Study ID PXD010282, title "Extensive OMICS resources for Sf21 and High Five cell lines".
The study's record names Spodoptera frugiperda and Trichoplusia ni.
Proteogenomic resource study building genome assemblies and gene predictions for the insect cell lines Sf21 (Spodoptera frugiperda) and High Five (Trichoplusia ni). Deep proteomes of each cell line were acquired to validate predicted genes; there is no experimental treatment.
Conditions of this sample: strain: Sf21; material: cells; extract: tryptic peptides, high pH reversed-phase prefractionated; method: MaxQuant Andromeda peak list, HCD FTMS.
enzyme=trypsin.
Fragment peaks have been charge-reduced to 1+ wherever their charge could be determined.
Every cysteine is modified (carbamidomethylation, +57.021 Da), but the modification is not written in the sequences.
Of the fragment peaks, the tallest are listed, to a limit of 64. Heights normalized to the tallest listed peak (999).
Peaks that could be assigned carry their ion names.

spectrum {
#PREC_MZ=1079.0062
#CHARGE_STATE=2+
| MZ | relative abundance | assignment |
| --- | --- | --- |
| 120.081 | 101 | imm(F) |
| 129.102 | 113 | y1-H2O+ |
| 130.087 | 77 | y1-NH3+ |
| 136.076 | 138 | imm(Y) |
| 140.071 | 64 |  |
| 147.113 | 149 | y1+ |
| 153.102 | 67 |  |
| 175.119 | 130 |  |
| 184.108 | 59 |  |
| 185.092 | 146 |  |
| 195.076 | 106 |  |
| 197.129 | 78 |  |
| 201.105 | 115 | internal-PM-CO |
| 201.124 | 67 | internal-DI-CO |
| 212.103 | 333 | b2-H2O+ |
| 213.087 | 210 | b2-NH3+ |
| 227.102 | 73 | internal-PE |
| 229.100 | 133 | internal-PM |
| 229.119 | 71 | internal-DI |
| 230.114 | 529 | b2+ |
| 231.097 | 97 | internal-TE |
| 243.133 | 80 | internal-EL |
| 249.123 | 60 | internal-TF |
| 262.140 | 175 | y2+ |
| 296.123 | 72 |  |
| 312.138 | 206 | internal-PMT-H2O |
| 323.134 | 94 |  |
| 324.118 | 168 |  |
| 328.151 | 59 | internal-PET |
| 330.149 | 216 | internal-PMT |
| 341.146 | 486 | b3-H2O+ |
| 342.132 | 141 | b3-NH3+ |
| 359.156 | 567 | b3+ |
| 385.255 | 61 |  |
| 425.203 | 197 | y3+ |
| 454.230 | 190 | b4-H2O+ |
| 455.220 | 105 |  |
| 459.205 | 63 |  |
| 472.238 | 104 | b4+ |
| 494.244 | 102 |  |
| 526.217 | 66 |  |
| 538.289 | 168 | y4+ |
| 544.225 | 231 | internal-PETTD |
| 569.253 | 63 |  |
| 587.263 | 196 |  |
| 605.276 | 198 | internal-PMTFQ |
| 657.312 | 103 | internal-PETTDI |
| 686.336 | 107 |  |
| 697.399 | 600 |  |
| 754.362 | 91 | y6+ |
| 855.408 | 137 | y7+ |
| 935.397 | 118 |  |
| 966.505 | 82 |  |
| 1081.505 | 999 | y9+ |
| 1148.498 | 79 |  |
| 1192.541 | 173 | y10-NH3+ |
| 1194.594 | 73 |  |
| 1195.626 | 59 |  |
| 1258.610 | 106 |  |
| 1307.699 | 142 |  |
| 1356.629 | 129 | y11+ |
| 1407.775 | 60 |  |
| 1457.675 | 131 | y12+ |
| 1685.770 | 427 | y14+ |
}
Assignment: QTELPMTFQPETTDIYDK (0.99)
Modified residues: none; Molecular formula: C95H145N21O34S; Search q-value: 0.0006; Residues the ladder does not order: Q1-T2, P5-M6, F8-Q9, P10-E11, T13-D14